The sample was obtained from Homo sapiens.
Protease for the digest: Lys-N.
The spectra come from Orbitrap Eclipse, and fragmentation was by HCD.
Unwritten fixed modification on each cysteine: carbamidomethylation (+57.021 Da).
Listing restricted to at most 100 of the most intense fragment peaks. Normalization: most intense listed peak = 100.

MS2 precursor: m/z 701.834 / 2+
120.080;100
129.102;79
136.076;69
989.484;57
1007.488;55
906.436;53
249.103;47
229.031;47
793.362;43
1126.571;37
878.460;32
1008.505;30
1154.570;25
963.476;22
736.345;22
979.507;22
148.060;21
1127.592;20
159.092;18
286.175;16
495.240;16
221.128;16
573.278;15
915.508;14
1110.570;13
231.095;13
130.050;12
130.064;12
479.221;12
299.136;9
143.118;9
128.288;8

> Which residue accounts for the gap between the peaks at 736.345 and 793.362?
Gap of 57.017 observed, consistent with residue mass 57.021 for glycine (G).

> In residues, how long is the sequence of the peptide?
The peptide is 11 residues long.

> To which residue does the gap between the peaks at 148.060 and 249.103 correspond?
Here the gap is 101.043, a match for threonine (T) with its residue mass of 101.048.

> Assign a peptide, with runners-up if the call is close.
- RWTEYGLTFTE: 99%

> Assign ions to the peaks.
148.06: y1+, 249.10: y2+, 573.28: b4+, 736.35: b5+, 793.36: b6+, 906.44: b7+, 1007.49: b8+, 1154.57: b9+, 130.05: y1-H2O+, 231.10: y2-H2O+, 479.22: y4-H2O+, 989.48: b8-H2O+, 495.24: b8-H2O++, 1126.57: a9+, 120.08: imm(F), 136.08: imm(Y), 159.09: imm(W)

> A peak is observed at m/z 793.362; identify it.
m/z 793.362 is due to b6+, that is, the first 6 residues (RWTEYG), charge 1+.

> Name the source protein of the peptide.
Non-selective voltage-gated ion channel VDAC1 (VDAC1, P21796), residues 63 to 73.